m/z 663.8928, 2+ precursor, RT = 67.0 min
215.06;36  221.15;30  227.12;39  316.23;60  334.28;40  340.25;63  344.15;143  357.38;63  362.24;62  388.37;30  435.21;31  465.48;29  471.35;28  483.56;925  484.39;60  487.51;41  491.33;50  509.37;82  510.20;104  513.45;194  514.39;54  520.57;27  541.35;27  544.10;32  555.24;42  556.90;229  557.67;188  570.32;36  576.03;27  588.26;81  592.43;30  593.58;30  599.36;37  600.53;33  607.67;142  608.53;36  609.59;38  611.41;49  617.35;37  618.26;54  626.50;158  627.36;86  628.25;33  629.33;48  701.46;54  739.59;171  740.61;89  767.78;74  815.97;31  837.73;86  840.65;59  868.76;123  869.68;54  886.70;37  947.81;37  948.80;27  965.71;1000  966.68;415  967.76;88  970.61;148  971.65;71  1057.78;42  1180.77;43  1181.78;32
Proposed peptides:
#1 [+42.0106]-ATFPELLRPLK | 99%
Molecular formula: C63H103N15O16
Precursor error: +0.2 ppm
Intensity explained: 71%
Backbone bonds with an ion: 9 of 10
Organism: Trypanosoma cruzi
Peak assignments:
ion	m/z
b2	215.06
a3	334.28
y3-NH3	340.25
b3-H2O	344.15
y3	357.38
b3	362.24
y8^2	483.56
y4	513.45
y4 iso1	514.39
y9^2	556.90
b5-H2O	570.32
b5	588.26
y10^2	607.67
y5	626.50
y5 iso1	627.36
b6	701.46
y6	739.59
y6 iso1	740.61
y7	868.76
y7 iso1	869.68
y8	965.71
y8 iso1	966.68
b8	970.61
b8 iso1	971.65
b10	1180.77
b10 iso1	1181.78

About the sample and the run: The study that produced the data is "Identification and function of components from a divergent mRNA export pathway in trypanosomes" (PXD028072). Organism(s): Trypanosoma cruzi Dm28c. Affinity-purified proteins were run into 4–12% NuPAGE gel, silver-stained, excised and digested in-gel with trypsin; peptides were analysed by nano LC-MS/MS on C18 with an Orbitrap (data-dependent CID). Experimental condition: strain: Dm28c; treatment: pull-down bait TceIF4AIII. Proteolysis was carried out with trypsin. Mass spectrometer: LTQ Orbitrap XL ETD. Low-resolution MS/MS; allow 0.5 m/z on fragment masses.